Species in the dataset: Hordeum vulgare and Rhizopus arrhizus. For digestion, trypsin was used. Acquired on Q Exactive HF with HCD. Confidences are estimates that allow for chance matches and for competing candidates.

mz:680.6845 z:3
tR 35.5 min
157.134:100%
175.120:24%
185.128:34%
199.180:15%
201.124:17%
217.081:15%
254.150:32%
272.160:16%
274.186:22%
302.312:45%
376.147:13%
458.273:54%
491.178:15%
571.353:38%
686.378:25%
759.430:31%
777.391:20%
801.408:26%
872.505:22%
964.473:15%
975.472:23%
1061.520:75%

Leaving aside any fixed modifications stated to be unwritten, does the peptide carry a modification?
No, there is none to report.

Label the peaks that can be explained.
y1 +R = 175.12, y2 +V = 274.19, y4 +PS = 458.27, y5 +L = 571.35, y6 +D = 686.38, y7 +D = 801.41, y8 +Y = 964.47, y9 +P = 1061.52, b2 +AL = 185.13, b3 +S = 272.16, b3-H2O = 254.15, a2 = 157.13, LS internal = 201.12, SE internal = 217.08, PYD internal = 376.15, PYDD internal = 491.18

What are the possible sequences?
ALSEVAGHTLPYDDLPSVR
Match confidence: confident, 99%